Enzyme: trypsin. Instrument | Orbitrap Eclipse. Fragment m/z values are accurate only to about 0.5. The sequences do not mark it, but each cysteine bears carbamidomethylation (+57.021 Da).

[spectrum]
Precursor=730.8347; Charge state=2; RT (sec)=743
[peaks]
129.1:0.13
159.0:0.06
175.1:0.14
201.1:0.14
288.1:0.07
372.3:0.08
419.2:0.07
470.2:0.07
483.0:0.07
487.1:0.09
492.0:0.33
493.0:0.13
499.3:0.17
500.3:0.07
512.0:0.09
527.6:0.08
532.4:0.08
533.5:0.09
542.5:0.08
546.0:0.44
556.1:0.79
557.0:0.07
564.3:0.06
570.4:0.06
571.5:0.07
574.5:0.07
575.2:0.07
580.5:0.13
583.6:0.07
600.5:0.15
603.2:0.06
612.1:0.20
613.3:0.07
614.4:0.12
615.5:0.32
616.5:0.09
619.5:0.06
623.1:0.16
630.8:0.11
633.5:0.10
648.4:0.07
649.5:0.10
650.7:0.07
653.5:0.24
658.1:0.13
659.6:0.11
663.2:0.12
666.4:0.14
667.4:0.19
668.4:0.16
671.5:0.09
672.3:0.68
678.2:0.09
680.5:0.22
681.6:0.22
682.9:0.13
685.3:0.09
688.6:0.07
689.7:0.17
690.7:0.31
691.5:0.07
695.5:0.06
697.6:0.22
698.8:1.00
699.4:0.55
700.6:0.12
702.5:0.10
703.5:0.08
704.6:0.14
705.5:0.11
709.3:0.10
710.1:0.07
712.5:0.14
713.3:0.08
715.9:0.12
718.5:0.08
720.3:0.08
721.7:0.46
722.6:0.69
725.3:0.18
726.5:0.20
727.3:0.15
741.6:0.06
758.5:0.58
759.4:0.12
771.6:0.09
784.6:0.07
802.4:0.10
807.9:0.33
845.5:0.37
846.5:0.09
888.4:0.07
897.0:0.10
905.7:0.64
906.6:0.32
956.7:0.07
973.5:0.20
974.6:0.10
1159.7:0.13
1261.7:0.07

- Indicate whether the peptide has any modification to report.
  No, nothing to report.

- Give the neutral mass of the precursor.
  Neutral mass: 1459.655 Da; formula: (m/z − 1.00728) × 2.

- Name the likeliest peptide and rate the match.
  AETGEQSPEAQSAR - 99%

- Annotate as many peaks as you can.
  175.1 is y1; 201.1 is b2; 470.2 is b5-H2O; 532.4 is y5; 580.5 is y11 2+; 630.8 is y12 2+; 685.3 is b7-H2O; 695.5 is y13 2+; 721.7 is parent-H2O 2+; 758.5 is y7; 759.4 is y7 13C; 845.5 is y8; 846.5 is y8 13C; 973.5 is y9; 974.6 is y9 13C; 1159.7 is y11